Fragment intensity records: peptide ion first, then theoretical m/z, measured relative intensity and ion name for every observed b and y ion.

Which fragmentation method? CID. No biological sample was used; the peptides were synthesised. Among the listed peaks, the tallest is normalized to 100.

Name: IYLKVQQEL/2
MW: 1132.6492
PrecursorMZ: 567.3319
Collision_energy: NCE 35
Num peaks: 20
261.145 6 y2
277.155 53 b2
372.716 7 y6++
373.234 1 b6++
389.203 15 y3
390.239 23 b3
429.258 2 y7++
437.263 7 b7++
501.785 100 b8++
510.790 15 y8++
517.262 9 y4
518.334 13 b4
616.330 14 y5
617.402 18 b5
744.425 32 y6
745.461 45 b6
857.509 100 y7
873.519 32 b7
1002.562 12 b8
1020.572 7 y8

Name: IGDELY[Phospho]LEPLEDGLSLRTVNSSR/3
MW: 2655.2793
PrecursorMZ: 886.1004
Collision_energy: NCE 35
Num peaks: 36
286.140 2 b3
415.182 6 b4
463.226 2 y4
466.767 2 y8++
510.283 5 y9++
528.266 5 b5
562.294 2 y5
566.825 2 y10++
595.336 43 y11++
652.849 19 y12++
663.342 3 y6
717.371 6 y13++
771.296 16 b6
773.913 4 y14++
822.439 100 y15++
932.527 3 y8
943.503 79 y17++
997.480 2 b17++
1013.423 14 b8
1019.559 3 y9
1048.003 2 b18++
1065.017 42 y18++
1097.538 2 b19++
1110.475 2 b9
1121.559 44 y19++
1132.643 1 y10
1154.559 2 b20++
1186.081 2 y20++
1189.665 4 y11
1198.075 2 b21++
1223.560 2 b10
1241.591 2 b22++
1243.594 4 y21++
1272.105 8 y22++
1352.602 1 b11
1467.629 1 b12

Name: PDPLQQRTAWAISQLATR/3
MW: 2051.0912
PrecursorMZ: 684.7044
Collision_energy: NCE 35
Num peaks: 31
213.087 3 b2
276.167 2 y2
347.204 4 y3
460.288 6 y4
468.749 2 b8++
504.267 5 b9++
523.293 2 y9++
551.282 3 b5
558.812 1 y10++
588.346 9 y5
597.307 10 b10++
609.336 2 y11++
632.825 13 b11++
675.378 43 y6
732.883 4 b13++
751.415 9 y13++
788.462 16 y7
796.913 3 b14++
815.445 13 y14++
835.442 2 b7
853.455 4 b15++
859.500 11 y8
871.987 7 y15++
888.973 4 b16++
920.513 100 y16++
939.497 2 b17++
978.026 8 y17++
1007.527 3 b9
1045.579 7 y9
1116.616 1 y10
1193.606 1 b10

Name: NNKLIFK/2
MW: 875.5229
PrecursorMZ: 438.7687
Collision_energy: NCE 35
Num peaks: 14
147.113 35 y1
229.093 19 b2
294.181 100 y2
324.726 3 y5++
357.188 13 b3
365.716 5 b6++
381.747 85 y6++
407.265 57 y3
470.272 24 b4
520.349 92 y4
583.356 58 b5
648.444 77 y5
730.425 52 b6
762.487 10 y6

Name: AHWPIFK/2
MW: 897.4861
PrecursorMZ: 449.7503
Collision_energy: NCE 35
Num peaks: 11
147.113 4 y1
209.103 61 b2
294.181 8 y2
376.698 1 b6++
395.183 26 b3
407.265 3 y3
414.232 47 y6++
504.318 31 y4
605.319 7 b5
690.397 100 y5
752.388 10 b6

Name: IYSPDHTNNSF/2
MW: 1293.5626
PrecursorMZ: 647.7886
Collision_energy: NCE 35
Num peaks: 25
253.118 9 y2
277.155 31 b2
364.187 24 b3
367.161 2 y3
417.672 1 y7++
461.239 2 b4
464.712 2 b8++
466.199 4 y8++
481.204 2 y4
509.715 25 y9++
521.733 6 b9++
565.249 51 b10++
576.266 2 b5
582.252 8 y5
591.247 16 y10++
713.325 6 b6
719.311 4 y6
814.373 3 b7
834.338 1 y7
928.416 6 b8
931.390 53 y8
1018.422 100 y9
1042.459 15 b9
1129.491 5 b10
1181.486 3 y10

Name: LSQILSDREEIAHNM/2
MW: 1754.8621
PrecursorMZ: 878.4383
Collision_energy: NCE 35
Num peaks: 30
264.101 2 y2
329.182 2 b3
401.160 9 y3
442.266 4 b4
472.197 12 y4
555.350 3 b5
557.751 4 y9++
585.281 16 y5
586.301 4 b10++
642.382 3 b6
657.809 2 y11++
678.362 3 b12++
714.324 10 y6
746.891 29 b13++
757.409 4 b7
778.380 9 y13++
803.913 100 b14++
821.896 7 y14++
843.367 3 y7
913.510 4 b8
999.468 13 y8
1042.553 7 b9
1114.495 4 y9
1171.595 19 b10
1201.527 12 y10
1284.679 40 b11
1314.611 7 y11
1355.717 55 b12
1427.695 2 y12
1492.775 7 b13

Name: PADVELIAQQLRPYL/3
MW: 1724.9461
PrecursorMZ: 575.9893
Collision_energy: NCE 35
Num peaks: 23
295.165 2 y2
383.193 2 b4
392.218 48 y3
395.235 3 y6++
459.264 5 y7++
494.782 7 y8++
512.235 13 b5
548.319 41 y4
551.324 4 y9++
607.866 1 y10++
625.319 10 b6
661.403 12 y5
667.875 100 b12++
672.388 2 y11++
716.401 4 b13++
738.403 14 b7
789.462 7 y6
797.933 21 b14++
809.440 6 b8
917.520 3 y7
937.499 3 b9
988.557 1 y8
1065.557 4 b10